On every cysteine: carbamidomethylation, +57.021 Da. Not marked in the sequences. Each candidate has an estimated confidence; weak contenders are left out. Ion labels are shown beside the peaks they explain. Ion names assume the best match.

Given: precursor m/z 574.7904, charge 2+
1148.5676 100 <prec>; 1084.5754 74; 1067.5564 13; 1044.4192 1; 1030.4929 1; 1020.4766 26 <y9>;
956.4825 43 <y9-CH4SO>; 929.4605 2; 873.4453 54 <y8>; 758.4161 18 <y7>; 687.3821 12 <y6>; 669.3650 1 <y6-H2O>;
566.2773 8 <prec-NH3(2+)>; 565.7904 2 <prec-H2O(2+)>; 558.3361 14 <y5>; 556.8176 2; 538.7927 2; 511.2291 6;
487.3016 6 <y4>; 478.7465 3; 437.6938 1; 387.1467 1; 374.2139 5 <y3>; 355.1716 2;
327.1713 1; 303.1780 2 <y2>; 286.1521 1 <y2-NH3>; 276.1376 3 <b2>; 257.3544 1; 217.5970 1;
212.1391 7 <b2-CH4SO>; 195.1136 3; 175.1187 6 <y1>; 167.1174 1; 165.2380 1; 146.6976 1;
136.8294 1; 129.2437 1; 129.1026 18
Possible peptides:
* KM(ox)DAEAIAQR (prob. 99%)
PTMs: oxidation on M2
Molecular formula: C46H81N15O17S
Monoisotopic mass: 1147.5656 Da
Mass error: +0.6 ppm
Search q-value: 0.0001
From protein: Eukaryotic translation initiation factor 3 subunit A (LOC113502878, A0A7E5WI27)
Residues: 667-676
Order taken from the database: none

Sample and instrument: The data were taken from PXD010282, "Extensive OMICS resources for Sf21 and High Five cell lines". Species in the dataset: Spodoptera frugiperda and Trichoplusia ni. The proteins had been digested by trypsin. Fragment m/z values are singly charged equivalents where a charge could be assigned, and as recorded otherwise.